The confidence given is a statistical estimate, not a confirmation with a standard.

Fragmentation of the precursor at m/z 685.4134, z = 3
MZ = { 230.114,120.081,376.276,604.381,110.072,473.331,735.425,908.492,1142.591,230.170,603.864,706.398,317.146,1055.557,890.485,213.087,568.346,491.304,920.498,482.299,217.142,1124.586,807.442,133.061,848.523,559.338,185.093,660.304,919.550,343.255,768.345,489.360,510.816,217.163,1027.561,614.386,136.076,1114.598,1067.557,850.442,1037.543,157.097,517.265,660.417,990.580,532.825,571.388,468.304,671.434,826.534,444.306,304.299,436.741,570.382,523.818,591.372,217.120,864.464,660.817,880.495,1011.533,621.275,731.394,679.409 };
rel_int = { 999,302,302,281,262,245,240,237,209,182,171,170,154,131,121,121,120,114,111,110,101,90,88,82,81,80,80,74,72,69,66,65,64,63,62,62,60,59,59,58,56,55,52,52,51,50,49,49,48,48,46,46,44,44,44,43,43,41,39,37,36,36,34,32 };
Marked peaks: 376.276 (y1), 491.304 (y2), 604.381 (y3), 735.425 (y4), 848.523 (y5), 919.550 (y6), 990.580 (y7), 614.386 (b3), 826.534 (b5), 482.299 (b6²⁺), 532.825 (b7²⁺), 568.346 (b8²⁺), 603.864 (b9²⁺), 523.818 (b7-H2O²⁺), 559.338 (b8-H2O²⁺), 679.409 (precursor-H2O³⁺), 110.072 (Imm-H), 230.170 (intact tag)
First choice: (+229.16)-RLDLVHTAALMLDK(+229.16)
Est. probability: 0.98
Monoisotopic mass: 2053.2124 Da
Precursor mass error: +2.9 ppm
Intensity explained: 32%
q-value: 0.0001

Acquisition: This one is from Rattus norvegicus. Experimental condition: material: adenohypophysis; multiplexed conditions: negative control and GnRH (gonadorelin) treated. The proteins were cleaved with trypsin. Precursors were fragmented using HCD; instrument: Q Exactive HF.